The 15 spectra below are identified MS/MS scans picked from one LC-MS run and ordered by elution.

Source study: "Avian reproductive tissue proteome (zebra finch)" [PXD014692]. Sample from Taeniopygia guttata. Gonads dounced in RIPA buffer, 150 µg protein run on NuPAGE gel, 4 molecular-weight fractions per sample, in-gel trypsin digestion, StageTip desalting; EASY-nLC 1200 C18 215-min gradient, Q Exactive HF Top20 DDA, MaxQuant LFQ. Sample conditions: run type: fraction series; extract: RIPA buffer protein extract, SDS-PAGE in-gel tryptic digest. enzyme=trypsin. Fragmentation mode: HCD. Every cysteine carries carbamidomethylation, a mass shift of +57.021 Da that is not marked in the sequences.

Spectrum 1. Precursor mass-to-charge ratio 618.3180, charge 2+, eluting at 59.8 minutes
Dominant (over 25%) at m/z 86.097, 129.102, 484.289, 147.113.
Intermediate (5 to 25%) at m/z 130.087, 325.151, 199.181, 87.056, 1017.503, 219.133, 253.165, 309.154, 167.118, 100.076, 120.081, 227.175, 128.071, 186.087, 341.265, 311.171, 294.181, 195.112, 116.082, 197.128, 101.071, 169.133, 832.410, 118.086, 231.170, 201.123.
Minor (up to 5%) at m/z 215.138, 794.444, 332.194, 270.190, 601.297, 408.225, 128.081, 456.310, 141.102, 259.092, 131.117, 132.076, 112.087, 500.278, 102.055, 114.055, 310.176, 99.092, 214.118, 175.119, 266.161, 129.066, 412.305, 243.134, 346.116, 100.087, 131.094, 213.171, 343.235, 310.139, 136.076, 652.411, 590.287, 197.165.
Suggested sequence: KITITDCGQLS
Chance of being right: 0.90
Modified residues: only the fixed ones | Elemental formula: C51H90N14O19S | Calculated monoisotopic mass: 1234.6227 Da | Explained intensity: 27% | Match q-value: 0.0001 | Observed mass: 1234.621 Da
Ion assignments: 219.133 is y2 | 343.235 is b3 | 456.310 is b4 | 832.410 is b7 | 1017.503 is b9 | 201.123 is y2-H2O | 346.116 is int CGQ | 86.097 is Imm-L/I | 101.071 is Imm-Q

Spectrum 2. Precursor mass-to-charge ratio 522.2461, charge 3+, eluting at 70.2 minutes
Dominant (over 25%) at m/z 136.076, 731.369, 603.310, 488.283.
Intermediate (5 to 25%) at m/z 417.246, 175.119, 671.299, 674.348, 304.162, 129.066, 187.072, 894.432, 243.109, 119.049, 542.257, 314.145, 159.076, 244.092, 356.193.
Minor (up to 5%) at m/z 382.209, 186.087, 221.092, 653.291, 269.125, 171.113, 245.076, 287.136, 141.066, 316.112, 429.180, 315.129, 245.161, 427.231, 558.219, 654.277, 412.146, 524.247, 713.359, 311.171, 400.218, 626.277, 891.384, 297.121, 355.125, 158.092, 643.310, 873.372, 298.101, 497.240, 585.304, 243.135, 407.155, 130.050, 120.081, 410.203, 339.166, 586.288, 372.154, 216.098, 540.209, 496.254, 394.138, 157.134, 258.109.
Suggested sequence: IGGQADEYGADALER
Chance of being right: 0.99
Modified residues: none | Elemental formula: C65H101N19O26 | Calculated monoisotopic mass: 1563.7165 Da | Explained intensity: 88% | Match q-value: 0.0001 | Observed mass: 1563.716 Da
Ion assignments: 175.119 is y1 | 304.162 is y2 | 417.246 is y3 | 488.283 is y4 | 603.310 is y5 | 674.348 is y6 | 731.369 is y7 | 894.432 is y8 | 171.113 is b2 | 356.193 is b4 | 427.231 is b5 | 542.257 is b6 | 671.299 is b7 | 891.384 is b9 | 158.092 is y1-NH3 | 287.136 is y2-NH3 | 400.218 is y3-NH3 | 585.304 is y5-H2O | 586.288 is y5-NH3 | 713.359 is y7-H2O | 339.166 is b4-NH3 | 410.203 is b5-NH3 | 524.247 is b6-H2O | 653.291 is b7-H2O | 654.277 is b7-NH3 | 873.372 is b9-H2O | 129.066 is int GA | 159.076 is int AD-CO | 186.087 is int GQ | 187.072 is int AD | 221.092 is int YG | 243.109 is int GGQ | 243.135 is int LE | 244.092 is int GAD | 245.076 is int DE | 258.109 is int ADA | 298.101 is int ADE-H2O | 314.145 is int GGQA | 315.129 is int QAD | 316.112 is int ADE | 372.154 is int GQAD | 407.155 is int YGAD | 136.076 is Imm-Y

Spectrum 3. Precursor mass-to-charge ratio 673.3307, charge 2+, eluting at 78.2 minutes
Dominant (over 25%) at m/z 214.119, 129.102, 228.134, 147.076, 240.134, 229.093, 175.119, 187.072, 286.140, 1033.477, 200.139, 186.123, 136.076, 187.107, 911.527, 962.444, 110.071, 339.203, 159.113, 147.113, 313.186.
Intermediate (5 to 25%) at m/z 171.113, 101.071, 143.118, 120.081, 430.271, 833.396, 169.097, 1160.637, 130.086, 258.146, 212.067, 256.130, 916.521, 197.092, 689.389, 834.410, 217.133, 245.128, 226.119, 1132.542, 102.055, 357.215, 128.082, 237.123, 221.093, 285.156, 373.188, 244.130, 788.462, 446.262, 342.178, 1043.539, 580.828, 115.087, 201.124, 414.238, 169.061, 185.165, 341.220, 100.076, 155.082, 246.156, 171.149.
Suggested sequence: VNVAECGGEALAR
Chance of being right: 0.99
Modified residues: only the fixed ones | Elemental formula: C54H92N18O20S | Calculated monoisotopic mass: 1344.6456 Da | Explained intensity: 24% | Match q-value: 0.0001 | Observed mass: 1344.647 Da
Ion assignments: 175.119 is y1 | 246.156 is y2 | 833.396 is y8 | 962.444 is y9 | 1033.477 is y10 | 1132.542 is y11 | 214.119 is b2 | 313.186 is b3 | 197.092 is b2-NH3 | 186.123 is a2 | 285.156 is int NVA | 102.055 is Imm-E

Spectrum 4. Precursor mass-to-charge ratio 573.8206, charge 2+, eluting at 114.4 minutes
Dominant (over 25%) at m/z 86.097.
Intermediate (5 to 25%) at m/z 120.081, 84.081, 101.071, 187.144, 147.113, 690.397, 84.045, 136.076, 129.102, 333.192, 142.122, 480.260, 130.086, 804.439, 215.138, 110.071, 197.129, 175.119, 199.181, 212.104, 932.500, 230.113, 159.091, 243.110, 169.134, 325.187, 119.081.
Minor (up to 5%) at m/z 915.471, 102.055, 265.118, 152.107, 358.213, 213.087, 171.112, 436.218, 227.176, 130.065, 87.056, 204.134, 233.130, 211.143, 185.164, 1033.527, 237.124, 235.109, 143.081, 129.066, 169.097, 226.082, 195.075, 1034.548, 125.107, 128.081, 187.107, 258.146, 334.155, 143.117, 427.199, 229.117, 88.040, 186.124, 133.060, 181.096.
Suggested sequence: LTQNPLFWK
Chance of being right: 0.99
Modified residues: none | Elemental formula: C56H83N13O13 | Calculated monoisotopic mass: 1145.6233 Da | Explained intensity: 71% | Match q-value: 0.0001 | Observed mass: 1145.627 Da
Ion assignments: 147.113 is y1 | 333.192 is y2 | 480.260 is y3 | 690.397 is y5 | 804.439 is y6 | 932.500 is y7 | 215.138 is b2 | 129.102 is y1-H2O | 130.086 is y1-NH3 | 915.471 is y7-NH3 | 197.129 is b2-H2O | 325.187 is b3-H2O | 187.144 is a2 | 211.143 is int PL | 212.104 is int NP | 230.113 is int TQ | 243.110 is int QN | 334.155 is int FW | 358.213 is int PLF | 84.045 is Imm-Q-NH3 | 84.081 is Imm-K-NH3 | 86.097 is Imm-L/I | 87.056 is Imm-N | 101.071 is Imm-Q | 120.081 is Imm-F | 159.091 is Imm-W

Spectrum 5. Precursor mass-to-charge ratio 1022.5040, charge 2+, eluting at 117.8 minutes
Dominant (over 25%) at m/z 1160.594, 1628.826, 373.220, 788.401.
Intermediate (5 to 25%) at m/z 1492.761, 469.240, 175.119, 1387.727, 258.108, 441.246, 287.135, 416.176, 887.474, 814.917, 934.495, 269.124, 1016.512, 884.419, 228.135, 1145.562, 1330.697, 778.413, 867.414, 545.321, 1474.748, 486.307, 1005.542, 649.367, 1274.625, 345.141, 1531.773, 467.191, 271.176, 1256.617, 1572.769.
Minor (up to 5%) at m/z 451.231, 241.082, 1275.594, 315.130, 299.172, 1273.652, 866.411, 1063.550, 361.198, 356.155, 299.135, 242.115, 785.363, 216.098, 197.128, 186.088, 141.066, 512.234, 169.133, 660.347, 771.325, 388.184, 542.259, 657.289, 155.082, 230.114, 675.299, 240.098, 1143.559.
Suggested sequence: ASQEPGSGGLPEGVEYIPTR
Chance of being right: 0.99
Modified residues: none | Elemental formula: C88H138N24O32 | Calculated monoisotopic mass: 2042.9909 Da | Explained intensity: 70% | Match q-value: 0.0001 | Observed mass: 2042.993 Da
Ion assignments: 175.119 is y1 | 373.220 is y3 | 486.307 is y4 | 649.367 is y5 | 778.413 is y6 | 934.495 is y8 | 1063.550 is y9 | 1160.594 is y10 | 1330.697 is y12 | 1387.727 is y13 | 1474.748 is y14 | 1531.773 is y15 | 1628.826 is y16 | 814.917 is y16^2+ | 287.135 is b3 | 416.176 is b4 | 657.289 is b7 | 771.325 is b9 | 884.419 is b10 | 1143.559 is y10-NH3 | 141.066 is b2-H2O | 269.124 is b3-H2O | 866.411 is b10-H2O | 388.184 is a4 | 155.082 is int PG | 216.098 is int SQ | 228.135 is int GGL | 230.114 is int QE-CO | 240.098 is int QE-H2O | 242.115 is int PGS | 258.108 is int QE | 299.135 is int PGSG | 345.141 is int SQE | 356.155 is int PGSGG | 469.240 is int PGSGGL | 512.234 is int PEGVE | 675.299 is int PEGVEY

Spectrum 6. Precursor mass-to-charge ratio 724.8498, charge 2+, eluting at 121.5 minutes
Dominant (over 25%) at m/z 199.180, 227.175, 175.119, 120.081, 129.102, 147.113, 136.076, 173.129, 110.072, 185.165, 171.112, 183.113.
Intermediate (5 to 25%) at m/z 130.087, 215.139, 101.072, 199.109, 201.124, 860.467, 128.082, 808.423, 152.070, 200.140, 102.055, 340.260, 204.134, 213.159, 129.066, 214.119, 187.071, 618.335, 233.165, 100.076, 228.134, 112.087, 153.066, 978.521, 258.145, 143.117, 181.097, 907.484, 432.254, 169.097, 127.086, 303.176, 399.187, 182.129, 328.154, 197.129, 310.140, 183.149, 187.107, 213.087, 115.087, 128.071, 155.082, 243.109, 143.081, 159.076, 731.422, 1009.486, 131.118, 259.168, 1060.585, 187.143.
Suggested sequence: EDGSTVELWSGIR
Chance of being right: 0.90
Modified residues: none | Elemental formula: C62H97N17O23 | Calculated monoisotopic mass: 1447.6943 Da | Explained intensity: 13% | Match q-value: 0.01 | Observed mass: 1447.685 Da
Ion assignments: 175.119 is y1 | 432.254 is y4 | 618.335 is y5 | 731.422 is y6 | 860.467 is y7 | 1060.585 is y9 | 102.055 is a1 | 112.087 is Imm-R-NH3

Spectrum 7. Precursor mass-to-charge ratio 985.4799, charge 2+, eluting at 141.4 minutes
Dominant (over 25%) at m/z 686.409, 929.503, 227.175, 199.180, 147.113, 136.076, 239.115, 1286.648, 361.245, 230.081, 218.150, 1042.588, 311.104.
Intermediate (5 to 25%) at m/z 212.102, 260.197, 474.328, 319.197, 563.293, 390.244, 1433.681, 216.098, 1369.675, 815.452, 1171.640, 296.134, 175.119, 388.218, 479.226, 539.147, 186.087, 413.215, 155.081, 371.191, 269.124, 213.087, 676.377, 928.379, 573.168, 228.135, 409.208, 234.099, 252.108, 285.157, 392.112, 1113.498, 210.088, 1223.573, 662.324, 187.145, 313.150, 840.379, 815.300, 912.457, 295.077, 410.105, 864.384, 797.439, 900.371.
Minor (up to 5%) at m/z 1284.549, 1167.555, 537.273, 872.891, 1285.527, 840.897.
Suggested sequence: ILYM(ox)M(ox)DEINEPDLTLK
Chance of being right: 0.99
Modified residues: oxidation on M4 and oxidation on M5 | Elemental formula: C86H140N18O30S2 | Calculated monoisotopic mass: 1968.9424 Da | Explained intensity: 56% | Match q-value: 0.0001 | Observed mass: 1968.945 Da
Ion assignments: 147.113 is y1 | 260.197 is y2 | 361.245 is y3 | 474.328 is y4 | 686.409 is y6 | 815.452 is y7 | 929.503 is y8 | 1042.588 is y9 | 1286.648 is y11 | 1433.681 is y12 | 227.175 is b2 | 537.273 is b4 | 928.379 is b7 | 1284.549 is b10 | 797.439 is y7-H2O | 864.384 is b7-CH4SO | 199.180 is a2 | 213.087 is int PD | 228.135 is int IN | 295.077 is int M(ox)M(ox) | 311.104 is int YM(ox) | 392.112 is int M(ox)DE | 410.105 is int M(ox)M(ox)D | 539.147 is int M(ox)M(ox)DE | 573.168 is int YM(ox)M(ox)D | 136.076 is Imm-Y

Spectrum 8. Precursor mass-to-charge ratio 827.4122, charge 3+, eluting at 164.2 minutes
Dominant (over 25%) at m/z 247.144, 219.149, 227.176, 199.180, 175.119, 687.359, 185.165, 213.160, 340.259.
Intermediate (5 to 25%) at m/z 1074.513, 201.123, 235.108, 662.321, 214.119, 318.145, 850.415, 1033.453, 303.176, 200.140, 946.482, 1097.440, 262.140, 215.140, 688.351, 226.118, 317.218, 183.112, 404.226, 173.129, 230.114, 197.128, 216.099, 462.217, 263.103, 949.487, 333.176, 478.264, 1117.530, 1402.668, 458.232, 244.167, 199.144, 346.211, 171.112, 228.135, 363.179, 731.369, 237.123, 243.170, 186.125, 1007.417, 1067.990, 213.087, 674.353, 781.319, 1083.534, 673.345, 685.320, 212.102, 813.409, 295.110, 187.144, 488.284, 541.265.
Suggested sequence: VFVTQEM(ox)VQAFTHAQATLEADK
Chance of being right: 0.90
Modified residues: oxidation on M7 | Elemental formula: C109H170N28O36S | Calculated monoisotopic mass: 2479.2053 Da | Explained intensity: 28% | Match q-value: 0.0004 | Observed mass: 2479.215 Da
Ion assignments: 262.140 is y2 | 333.176 is y3 | 462.217 is y4 | 946.482 is y9 | 1083.534 is y10 | 1402.668 is y13 | 1067.990 is y19^2+ | 1117.530 is y20^2+ | 247.144 is b2 | 346.211 is b3 | 1074.513 is b19^2+ | 219.149 is a2

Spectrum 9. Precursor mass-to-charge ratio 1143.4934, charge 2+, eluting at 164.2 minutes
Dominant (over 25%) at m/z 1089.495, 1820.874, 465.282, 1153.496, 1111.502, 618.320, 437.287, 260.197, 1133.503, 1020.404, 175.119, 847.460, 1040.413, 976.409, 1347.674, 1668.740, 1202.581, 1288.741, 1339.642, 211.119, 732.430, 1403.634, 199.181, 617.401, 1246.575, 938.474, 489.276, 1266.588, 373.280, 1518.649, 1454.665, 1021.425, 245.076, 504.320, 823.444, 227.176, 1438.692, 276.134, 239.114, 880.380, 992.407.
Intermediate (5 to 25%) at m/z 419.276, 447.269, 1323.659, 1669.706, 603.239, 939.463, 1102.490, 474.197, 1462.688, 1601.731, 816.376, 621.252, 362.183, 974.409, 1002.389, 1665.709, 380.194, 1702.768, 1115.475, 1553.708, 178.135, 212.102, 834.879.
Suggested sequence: EDFQTFDHILCM(ox)DESNLR
Chance of being right: 0.99
Modified residues: oxidation on M12 | Elemental formula: C96H144N26O35S2 | Calculated monoisotopic mass: 2284.9729 Da | Explained intensity: 40% | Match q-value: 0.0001 | Observed mass: 2284.972 Da
Ion assignments: 175.119 is y1 | 489.276 is y4 | 618.320 is y5 | 880.380 is y7 | 1040.413 is y8 | 1153.496 is y9 | 1266.588 is y10 | 1403.634 is y11 | 1518.649 is y12 | 245.076 is b2 | 621.252 is b5 | 1020.404 is b8 | 1246.575 is b10 | 976.409 is y8-CH4SO | 1089.495 is y9-CH4SO | 1202.581 is y10-CH4SO | 1339.642 is y11-CH4SO | 1454.665 is y12-CH4SO | 1601.731 is y13-CH4SO | 603.239 is b5-H2O | 1002.389 is b8-H2O | 1115.475 is b9-H2O | 992.407 is a8

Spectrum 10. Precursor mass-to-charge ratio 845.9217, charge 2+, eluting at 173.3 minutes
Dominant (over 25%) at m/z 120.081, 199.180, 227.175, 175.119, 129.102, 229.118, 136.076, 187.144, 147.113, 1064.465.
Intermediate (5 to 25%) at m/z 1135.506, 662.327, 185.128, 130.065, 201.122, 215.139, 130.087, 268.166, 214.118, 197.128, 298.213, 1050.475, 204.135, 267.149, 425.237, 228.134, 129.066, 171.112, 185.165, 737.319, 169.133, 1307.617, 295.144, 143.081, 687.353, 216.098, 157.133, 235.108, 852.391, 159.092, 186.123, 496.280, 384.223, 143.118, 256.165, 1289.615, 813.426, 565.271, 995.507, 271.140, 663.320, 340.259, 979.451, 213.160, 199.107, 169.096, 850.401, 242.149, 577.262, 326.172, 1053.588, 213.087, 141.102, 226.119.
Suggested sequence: VELTIAPDFQWDEK
Chance of being right: 0.90
Modified residues: none | Elemental formula: C78H115N17O25 | Calculated monoisotopic mass: 1689.8250 Da | Explained intensity: 30% | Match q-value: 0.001 | Observed mass: 1689.829 Da
Ion assignments: 147.113 is y1 | 577.262 is y4 | 852.391 is y6 | 1064.465 is y8 | 1135.506 is y9 | 229.118 is b2 | 129.102 is y1-H2O | 130.087 is y1-NH3 | 425.237 is b4-H2O | 201.122 is a2 | 120.081 is Imm-F | 159.092 is Imm-W

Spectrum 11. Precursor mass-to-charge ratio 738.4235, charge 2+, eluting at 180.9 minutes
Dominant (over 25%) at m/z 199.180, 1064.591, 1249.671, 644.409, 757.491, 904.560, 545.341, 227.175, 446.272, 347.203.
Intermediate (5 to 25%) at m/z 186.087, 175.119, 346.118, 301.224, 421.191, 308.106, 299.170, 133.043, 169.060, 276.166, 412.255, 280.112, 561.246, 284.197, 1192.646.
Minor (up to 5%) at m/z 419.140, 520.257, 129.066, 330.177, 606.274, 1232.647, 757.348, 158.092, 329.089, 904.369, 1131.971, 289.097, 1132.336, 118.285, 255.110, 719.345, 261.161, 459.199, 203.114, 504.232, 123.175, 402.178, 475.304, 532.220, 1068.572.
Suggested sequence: LLGQCFLVVVATR
Chance of being right: 0.99
Modified residues: only the fixed ones | Elemental formula: C67H114N18O17S | Calculated monoisotopic mass: 1474.8330 Da | Explained intensity: 90% | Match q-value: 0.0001 | Observed mass: 1474.832 Da
Ion assignments: 175.119 is y1 | 276.166 is y2 | 347.203 is y3 | 446.272 is y4 | 545.341 is y5 | 644.409 is y6 | 757.491 is y7 | 904.560 is y8 | 1064.591 is y9 | 1192.646 is y10 | 1249.671 is y11 | 227.175 is b2 | 284.197 is b3 | 412.255 is b4 | 158.092 is y1-NH3 | 330.177 is y3-NH3 | 1232.647 is y11-NH3 | 199.180 is a2 | 186.087 is int GQ | 261.161 is int FL | 280.112 is int CF-CO | 289.097 is int QC | 299.170 is int LGQ | 308.106 is int CF | 346.118 is int GQC | 421.191 is int CFL | 459.199 is int LGQC | 520.257 is int CFLV | 133.043 is Imm-C(cam)

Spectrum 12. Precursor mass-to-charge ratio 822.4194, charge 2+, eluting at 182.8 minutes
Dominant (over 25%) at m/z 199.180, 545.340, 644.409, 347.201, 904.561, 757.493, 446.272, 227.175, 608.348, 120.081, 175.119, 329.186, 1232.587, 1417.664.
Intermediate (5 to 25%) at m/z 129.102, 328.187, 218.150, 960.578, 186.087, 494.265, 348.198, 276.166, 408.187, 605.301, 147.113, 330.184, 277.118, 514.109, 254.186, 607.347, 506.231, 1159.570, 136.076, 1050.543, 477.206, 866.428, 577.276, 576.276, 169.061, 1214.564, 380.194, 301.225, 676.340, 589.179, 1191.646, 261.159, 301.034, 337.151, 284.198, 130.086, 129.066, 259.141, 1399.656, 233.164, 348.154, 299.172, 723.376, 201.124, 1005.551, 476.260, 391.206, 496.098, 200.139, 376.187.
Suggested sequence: (pyro)-QAGPASVALGSVAEFEK
Chance of being right: 0.85
Modified residues: cyclisation to pyroglutamate on the N-terminus | Elemental formula: C73H114N18O25 | Calculated monoisotopic mass: 1642.8203 Da | Explained intensity: 12% | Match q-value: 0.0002 | Observed mass: 1642.824 Da
Ion assignments: 147.113 is y1 | 866.428 is y8 | 1050.543 is y10 | 337.151 is b4 | 408.187 is b5 | 129.102 is y1-H2O | 130.086 is y1-NH3 | 477.206 is b6-H2O | 576.276 is b7-H2O | 380.194 is a5 | 120.081 is Imm-F

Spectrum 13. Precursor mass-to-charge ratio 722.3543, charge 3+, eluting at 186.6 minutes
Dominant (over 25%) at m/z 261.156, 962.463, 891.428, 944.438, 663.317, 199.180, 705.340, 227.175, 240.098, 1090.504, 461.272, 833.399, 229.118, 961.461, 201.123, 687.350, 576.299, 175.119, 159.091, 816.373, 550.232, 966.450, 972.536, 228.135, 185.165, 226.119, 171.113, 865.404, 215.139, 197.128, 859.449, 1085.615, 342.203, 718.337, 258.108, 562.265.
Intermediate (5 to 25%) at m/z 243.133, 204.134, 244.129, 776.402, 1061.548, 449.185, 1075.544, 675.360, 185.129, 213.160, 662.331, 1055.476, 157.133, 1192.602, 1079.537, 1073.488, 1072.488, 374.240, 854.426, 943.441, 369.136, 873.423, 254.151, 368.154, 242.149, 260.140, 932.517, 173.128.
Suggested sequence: TPM(ox)GFILDALEQQEDSINK
Chance of being right: 0.99
Modified residues: oxidation on M3 | Elemental formula: C93H149N23O34S | Calculated monoisotopic mass: 2164.0358 Da | Explained intensity: 65% | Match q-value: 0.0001 | Observed mass: 2164.041 Da
Ion assignments: 261.156 is y2 | 374.240 is y3 | 461.272 is y4 | 576.299 is y5 | 705.340 is y6 | 833.399 is y7 | 961.461 is y8 | 1090.504 is y9 | 550.232 is b5 | 663.317 is b6 | 776.402 is b7 | 891.428 is b8 | 962.463 is b9 | 1075.544 is b10 | 244.129 is y2-NH3 | 816.373 is y7-NH3 | 943.441 is y8-H2O | 1072.488 is y9-H2O | 873.423 is b8-H2O | 171.113 is a2 | 157.133 is int AL-CO | 173.128 is int SI-CO | 185.129 is int AL | 199.180 is int IL-CO | 201.123 is int SI | 215.139 is int LE-CO | 227.175 is int IL | 228.135 is int IN | 229.118 is int LD | 240.098 is int EQ-H2O | 243.133 is int LE | 258.108 is int EQ | 342.203 is int ILD | 449.185 is int PM(ox)GF | 1073.488 is y9-H2O isotope

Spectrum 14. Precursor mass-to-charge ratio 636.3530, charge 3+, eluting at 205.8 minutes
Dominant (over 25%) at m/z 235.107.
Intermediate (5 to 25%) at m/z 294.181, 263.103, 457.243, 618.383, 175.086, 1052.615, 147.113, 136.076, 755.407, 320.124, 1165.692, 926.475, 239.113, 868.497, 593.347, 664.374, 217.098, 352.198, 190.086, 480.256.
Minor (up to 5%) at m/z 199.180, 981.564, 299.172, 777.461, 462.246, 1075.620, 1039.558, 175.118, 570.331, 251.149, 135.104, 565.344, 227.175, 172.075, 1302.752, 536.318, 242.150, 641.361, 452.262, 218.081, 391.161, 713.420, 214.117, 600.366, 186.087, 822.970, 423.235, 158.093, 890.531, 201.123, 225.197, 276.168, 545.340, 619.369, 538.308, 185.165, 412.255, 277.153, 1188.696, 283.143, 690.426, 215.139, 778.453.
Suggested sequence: DFGALTHLALINAIYFK
Chance of being right: 0.99
Modified residues: none | Elemental formula: C92H139N21O23 | Calculated monoisotopic mass: 1906.0353 Da | Explained intensity: 72% | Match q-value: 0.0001 | Observed mass: 1906.037 Da
Ion assignments: 147.113 is y1 | 294.181 is y2 | 457.243 is y3 | 570.331 is y4 | 641.361 is y5 | 755.407 is y6 | 868.497 is y7 | 981.564 is y8 | 1052.615 is y9 | 1165.692 is y10 | 1302.752 is y11 | 822.970 is y15^2+ | 263.103 is b2 | 320.124 is b3 | 391.161 is b4 | 926.475 is b9 | 1039.558 is b10 | 276.168 is y2-H2O | 277.153 is y2-NH3 | 235.107 is a2 | 158.093 is int NA-CO | 186.087 is int NA | 199.180 is int LI-CO | 215.139 is int LT | 227.175 is int LI | 239.113 is int TH | 242.150 is int GAL | 251.149 is int HL | 299.172 is int INA | 352.198 is int LTH | 412.255 is int ALIN | 423.235 is int ALTH | 136.076 is Imm-Y

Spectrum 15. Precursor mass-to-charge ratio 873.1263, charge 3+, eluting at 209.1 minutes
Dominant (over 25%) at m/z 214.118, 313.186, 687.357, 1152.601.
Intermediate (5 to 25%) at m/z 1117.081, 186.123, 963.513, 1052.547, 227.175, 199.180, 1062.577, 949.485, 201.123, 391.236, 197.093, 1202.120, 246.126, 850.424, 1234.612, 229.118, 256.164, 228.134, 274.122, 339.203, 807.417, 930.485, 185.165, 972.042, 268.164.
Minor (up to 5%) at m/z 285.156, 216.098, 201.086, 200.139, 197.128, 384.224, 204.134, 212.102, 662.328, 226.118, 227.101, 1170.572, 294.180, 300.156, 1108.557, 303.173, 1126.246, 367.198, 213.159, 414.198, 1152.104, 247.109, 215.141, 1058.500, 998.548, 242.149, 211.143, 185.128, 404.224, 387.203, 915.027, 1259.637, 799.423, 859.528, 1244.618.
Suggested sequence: CIIVEEGKEILVGDVGVTVTDPFK
Chance of being right: 0.90
Modified residues: only the fixed ones | Elemental formula: C117H193N27O38S | Calculated monoisotopic mass: 2616.3721 Da | Explained intensity: 16% | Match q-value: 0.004 | Observed mass: 2616.357 Da
Ion assignments: 294.180 is y2 | 391.236 is y3 | 807.417 is y7 | 963.513 is y9 | 1062.577 is y10 | 1234.612 is y12 | 274.122 is b2 | 387.203 is b3 | 1058.500 is b9 | 246.126 is a2